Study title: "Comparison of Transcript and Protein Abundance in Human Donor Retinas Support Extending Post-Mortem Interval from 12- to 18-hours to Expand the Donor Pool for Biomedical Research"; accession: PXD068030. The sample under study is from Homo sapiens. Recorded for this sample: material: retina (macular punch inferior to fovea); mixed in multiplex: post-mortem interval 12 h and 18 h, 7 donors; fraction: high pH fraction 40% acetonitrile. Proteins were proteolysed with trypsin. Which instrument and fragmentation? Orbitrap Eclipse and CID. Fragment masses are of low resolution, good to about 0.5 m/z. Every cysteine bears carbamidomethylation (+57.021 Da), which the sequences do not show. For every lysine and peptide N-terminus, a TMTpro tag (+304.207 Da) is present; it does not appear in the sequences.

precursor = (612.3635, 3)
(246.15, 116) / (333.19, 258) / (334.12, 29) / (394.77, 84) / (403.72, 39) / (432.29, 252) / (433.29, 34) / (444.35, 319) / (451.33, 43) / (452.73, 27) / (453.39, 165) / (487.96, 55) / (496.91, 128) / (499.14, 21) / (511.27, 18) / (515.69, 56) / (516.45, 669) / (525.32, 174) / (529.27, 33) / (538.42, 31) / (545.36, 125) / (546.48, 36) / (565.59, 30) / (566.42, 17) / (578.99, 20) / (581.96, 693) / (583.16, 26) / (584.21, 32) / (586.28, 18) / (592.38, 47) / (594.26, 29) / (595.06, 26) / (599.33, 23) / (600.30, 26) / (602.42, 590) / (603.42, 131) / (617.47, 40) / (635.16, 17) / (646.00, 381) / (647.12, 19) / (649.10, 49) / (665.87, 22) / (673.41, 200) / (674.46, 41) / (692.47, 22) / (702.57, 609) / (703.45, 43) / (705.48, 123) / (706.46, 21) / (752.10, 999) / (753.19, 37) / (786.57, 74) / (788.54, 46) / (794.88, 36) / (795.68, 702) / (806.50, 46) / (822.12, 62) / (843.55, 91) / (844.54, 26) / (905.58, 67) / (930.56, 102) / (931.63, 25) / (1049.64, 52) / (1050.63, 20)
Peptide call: MGVITVSGLAGLVSAR
Match confidence: 0.99
PTMs: only the fixed ones | Chemical formula: C74[13C]7H144N20[15N]2O23S | Calculated mass: 1834.0671 Da | Matched intensity: 84% | Backbone bonds with an ion: 12 of 15 | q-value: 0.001 | Precursor neutral mass: 1834.069 Da | Stretches of unproven order: M1-V3, A15-R16
Labelled peaks: 246.15 [y2] | 333.19 [y3] | 432.29 [y4] | 545.36 [y5] | 602.42 [y6] | 673.41 [y7] | 843.55 [y9] | 930.56 [y10] | 592.38 [b3] | 705.48 [b4] | 806.50 [b5] | 905.58 [b6] | 453.39 [b6^2] | 496.91 [b7^2] | 1049.64 [b8] | 525.32 [b8^2] | 581.96 [b9^2] | 617.47 [b10^2] | 646.00 [b11^2] | 702.57 [b12^2] | 752.10 [b13^2] | 795.68 [b14^2] | 788.54 [b5-H2O] | 516.45 [b8-H2O^2] | 433.29 [y4 isotope] | 546.48 [y5 isotope] | 603.42 [y6 isotope] | 674.46 [y7 isotope] | 706.46 [b4 isotope] | 844.54 [y9 isotope] | 931.63 [y10 isotope] | 1050.63 [b8 isotope]